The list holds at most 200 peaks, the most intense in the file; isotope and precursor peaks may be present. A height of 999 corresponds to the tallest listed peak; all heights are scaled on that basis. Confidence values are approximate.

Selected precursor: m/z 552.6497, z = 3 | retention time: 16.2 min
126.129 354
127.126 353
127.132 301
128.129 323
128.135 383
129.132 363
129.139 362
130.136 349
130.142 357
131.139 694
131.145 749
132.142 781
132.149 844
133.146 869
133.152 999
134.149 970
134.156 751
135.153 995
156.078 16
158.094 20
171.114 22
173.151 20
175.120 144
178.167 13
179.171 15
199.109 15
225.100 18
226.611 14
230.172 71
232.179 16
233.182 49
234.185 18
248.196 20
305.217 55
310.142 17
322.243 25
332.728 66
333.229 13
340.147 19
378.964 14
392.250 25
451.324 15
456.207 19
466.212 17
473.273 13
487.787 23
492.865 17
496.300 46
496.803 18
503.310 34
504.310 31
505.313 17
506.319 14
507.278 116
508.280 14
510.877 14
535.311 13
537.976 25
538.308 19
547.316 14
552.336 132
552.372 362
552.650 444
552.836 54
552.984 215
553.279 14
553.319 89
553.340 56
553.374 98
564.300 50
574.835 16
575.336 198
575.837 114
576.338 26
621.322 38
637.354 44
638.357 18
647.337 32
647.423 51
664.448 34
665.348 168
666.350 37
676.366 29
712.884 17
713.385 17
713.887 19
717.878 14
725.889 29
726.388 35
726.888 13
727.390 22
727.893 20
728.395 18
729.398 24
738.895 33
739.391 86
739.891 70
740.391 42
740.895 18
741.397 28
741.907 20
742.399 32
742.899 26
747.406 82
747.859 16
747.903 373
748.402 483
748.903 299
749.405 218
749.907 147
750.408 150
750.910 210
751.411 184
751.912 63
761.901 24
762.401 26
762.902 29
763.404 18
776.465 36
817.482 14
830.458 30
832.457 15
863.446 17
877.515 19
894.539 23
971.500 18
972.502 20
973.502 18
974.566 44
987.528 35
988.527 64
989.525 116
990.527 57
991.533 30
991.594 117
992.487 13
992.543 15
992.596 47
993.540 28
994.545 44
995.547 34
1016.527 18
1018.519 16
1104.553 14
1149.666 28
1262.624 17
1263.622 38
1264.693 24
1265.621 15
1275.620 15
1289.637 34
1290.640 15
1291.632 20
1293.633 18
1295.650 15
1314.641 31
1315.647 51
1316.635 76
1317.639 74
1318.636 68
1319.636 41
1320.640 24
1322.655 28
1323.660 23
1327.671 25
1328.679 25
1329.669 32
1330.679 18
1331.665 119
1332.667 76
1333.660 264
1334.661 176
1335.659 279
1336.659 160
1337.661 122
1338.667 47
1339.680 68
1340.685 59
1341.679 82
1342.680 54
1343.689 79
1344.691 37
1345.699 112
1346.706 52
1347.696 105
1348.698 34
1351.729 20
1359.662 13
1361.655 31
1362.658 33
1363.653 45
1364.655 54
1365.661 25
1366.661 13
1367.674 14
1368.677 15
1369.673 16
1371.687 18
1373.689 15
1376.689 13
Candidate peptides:
* [+304.2071]-SDGTPTEGK[+304.2071]R | confident, 99%
Modifications: a TMTpro tag on the N-terminus and a TMTpro tag on K9
Share of listed intensity explained: 63%
Cleavages seen: 8 of 9
From protein: THO complex subunit 5 homolog (Thoc5, Q8BKT7)
Organism: Mus musculus
Residues whose order the peaks leave open: G8-K9
Peaks accounted for:
mz,ion
126.129,reporter ion
127.126,reporter ion
127.132,reporter ion
128.129,reporter ion
128.135,reporter ion
129.132,reporter ion
129.139,reporter ion
130.136,reporter ion
130.142,reporter ion
131.139,reporter ion
131.145,reporter ion
132.142,reporter ion
132.149,reporter ion
133.146,reporter ion
133.152,reporter ion
134.149,reporter ion
134.156,reporter ion
135.153,reporter ion
158.094,y1-NH3
175.120,y1
305.217,intact tag
332.728,y3^2
333.229,y3^2 M+1
392.250,b1
487.787,y6-NH3^2
496.300,y6^2
496.803,y6^2 M+1
507.278,b2
508.280,b2 M+1
552.650,p^3
552.984,p^3 M+1
553.319,p^3 M+2
564.300,b3
575.336,y8^2
575.837,y8^2 M+1
576.338,y8^2 M+2
637.354,a4
638.357,a4 M+1
647.337,b4-H2O
647.423,y3-NH3
664.448,y3
665.348,b4
666.350,b4 M+1
762.401,b5
763.404,b5 M+1
776.465,y4-NH3
817.482,int PTEGK[+304.2071]
863.446,b6
877.515,y5-NH3
894.539,y5
974.566,y6-NH3
991.594,y6
992.487,b7
992.596,y6 M+1
1149.666,y8
1264.693,y9

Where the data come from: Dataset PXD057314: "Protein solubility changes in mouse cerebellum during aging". Source organism: Mus musculus. Sample details: run type: fraction series; material: cerebellum; fraction: 54. The digestion used trypsin. Instrument and fragmentation method: Orbitrap Exploris 480, HCD.